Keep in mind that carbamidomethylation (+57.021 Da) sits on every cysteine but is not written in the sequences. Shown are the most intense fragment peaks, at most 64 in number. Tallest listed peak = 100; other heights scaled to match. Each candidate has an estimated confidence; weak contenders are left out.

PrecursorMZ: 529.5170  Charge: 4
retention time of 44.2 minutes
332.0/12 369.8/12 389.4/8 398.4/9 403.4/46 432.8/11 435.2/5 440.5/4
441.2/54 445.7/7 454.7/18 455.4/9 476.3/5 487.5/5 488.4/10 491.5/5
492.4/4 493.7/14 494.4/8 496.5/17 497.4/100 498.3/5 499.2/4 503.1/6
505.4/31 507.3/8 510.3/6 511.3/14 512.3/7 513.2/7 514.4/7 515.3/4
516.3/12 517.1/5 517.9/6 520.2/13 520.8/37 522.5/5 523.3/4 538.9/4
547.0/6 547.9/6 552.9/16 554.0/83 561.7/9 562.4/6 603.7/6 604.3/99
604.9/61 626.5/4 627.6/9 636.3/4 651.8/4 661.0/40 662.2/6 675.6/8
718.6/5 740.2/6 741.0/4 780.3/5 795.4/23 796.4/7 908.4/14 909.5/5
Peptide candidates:
1) AKEYSSEITIESDGKSVSGK | 99%
PTMs: none
Monoisotopic mass: 2114.0379 Da
Precursor error: +0.5 ppm
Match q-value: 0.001
Protein match: Phosphocarrier protein HPr (ptsH, O51507)
Location: 26-45
Neutral mass: 2114.039 Da
Order taken from the database: A1-E7, S12-K20
Annotation:
y_9++: 432.8
y_10++: 497.4
y_11++: 554.0
y_11+++: 369.8
y_12++: 604.3
y_12+++: 403.4
y_13++: 661.0
y_13+++: 441.2
b_7+: 795.4
b_7++: 398.4
b_8+: 908.4
b_8++: 454.7
b_9++: 505.4
b_10++: 561.7
b_11++: 626.5
y_10-H2O++: 488.4
b_10-H2O++: 552.9
y_10+++ or y_7++: 332.0
b_7+ M+1: 796.4
b_8+ M+1: 909.5

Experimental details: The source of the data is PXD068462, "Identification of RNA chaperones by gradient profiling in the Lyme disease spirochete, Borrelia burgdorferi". Organism of origin: Borreliella burgdorferi. Recorded for this sample: run type: fraction series; strain: B31-5A4; material: cell lysate; medium: BSK-II medium; extract: glycerol gradient 10-40% fraction; fraction: fraction 1. Proteolytic enzyme: trypsin. Fragmentation by CID; spectra measured on LTQ Orbitrap Velos. Fragment m/z values are accurate only to about 0.5.